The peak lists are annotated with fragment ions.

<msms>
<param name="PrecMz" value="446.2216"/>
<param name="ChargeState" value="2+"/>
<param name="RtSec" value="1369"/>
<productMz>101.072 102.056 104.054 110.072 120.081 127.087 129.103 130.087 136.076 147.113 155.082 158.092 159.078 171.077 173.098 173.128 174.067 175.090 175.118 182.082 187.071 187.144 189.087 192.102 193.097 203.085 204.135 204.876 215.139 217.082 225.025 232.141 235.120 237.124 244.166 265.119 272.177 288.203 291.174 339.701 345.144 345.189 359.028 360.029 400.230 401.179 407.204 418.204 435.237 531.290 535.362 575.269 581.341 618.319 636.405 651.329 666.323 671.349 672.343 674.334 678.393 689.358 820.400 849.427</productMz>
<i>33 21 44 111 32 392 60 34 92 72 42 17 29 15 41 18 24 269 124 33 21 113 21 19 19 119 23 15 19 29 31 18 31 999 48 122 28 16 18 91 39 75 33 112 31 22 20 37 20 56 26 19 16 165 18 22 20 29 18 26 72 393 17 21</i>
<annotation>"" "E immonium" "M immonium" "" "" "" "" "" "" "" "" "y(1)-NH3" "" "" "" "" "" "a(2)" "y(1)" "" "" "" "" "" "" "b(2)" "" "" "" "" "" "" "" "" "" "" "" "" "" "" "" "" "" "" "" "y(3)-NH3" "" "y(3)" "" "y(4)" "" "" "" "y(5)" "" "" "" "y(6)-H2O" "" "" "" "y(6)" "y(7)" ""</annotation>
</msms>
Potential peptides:
- AMASINER | 0.99
Elemental formula: C35H62N12O13S; Share of listed intensity explained: 28%; Bonds covered: 6 of 7; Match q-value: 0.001; Species: Homo sapiens; Measured neutral mass: 890.429 Da; Order not fixed by the main ion series: N6-E7

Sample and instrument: The sample under study is from Homo sapiens. Conditions of this sample: run type: pooled QC; method: Q Exactive HF-X, label-free data-dependent acquisition, unfractionated. Protease for the digest: trypsin. Fragmentation used: HCD.